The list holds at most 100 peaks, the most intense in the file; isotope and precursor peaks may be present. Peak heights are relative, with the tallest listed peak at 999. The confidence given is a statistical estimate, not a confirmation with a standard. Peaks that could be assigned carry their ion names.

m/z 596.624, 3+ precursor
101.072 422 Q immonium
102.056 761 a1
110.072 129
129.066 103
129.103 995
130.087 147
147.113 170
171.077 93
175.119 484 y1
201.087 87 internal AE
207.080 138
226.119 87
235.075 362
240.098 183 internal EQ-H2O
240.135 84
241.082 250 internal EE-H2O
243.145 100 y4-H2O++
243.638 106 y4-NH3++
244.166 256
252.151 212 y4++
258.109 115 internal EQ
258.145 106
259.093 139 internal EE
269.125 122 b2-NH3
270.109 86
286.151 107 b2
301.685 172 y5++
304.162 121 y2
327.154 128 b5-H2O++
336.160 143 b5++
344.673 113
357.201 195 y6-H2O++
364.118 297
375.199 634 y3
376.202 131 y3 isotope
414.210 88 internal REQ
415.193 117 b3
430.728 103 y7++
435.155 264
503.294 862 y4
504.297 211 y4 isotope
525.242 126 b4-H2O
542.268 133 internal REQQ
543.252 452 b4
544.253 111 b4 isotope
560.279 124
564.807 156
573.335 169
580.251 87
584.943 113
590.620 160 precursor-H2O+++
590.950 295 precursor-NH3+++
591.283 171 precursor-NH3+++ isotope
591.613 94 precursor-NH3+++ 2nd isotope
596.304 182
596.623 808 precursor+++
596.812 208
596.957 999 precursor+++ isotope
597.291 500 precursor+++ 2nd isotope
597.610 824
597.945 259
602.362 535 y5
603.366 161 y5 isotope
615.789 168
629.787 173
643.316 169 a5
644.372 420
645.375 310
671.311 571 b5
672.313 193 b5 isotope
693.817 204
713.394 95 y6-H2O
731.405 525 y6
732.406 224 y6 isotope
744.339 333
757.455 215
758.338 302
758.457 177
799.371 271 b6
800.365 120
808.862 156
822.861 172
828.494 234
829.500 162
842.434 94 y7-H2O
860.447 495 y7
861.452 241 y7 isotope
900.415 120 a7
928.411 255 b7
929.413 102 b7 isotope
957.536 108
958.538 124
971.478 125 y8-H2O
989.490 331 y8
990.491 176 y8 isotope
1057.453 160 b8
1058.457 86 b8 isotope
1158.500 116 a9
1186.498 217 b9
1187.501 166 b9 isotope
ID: EREQQQEEEVKAER [near certain]
Theoretical neutral mass: 1786.8446 Da; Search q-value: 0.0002; Neutral mass: 1786.850 Da

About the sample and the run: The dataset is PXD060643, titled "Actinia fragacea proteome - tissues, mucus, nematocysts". Sample source (organism): Actinia fragacea. Conditions of this sample: extract: SDT buffer protein extract, trypsin digest. Digestion protease: trypsin. The measurements used Q Exactive HF as the mass spectrometer and HCD for fragmentation.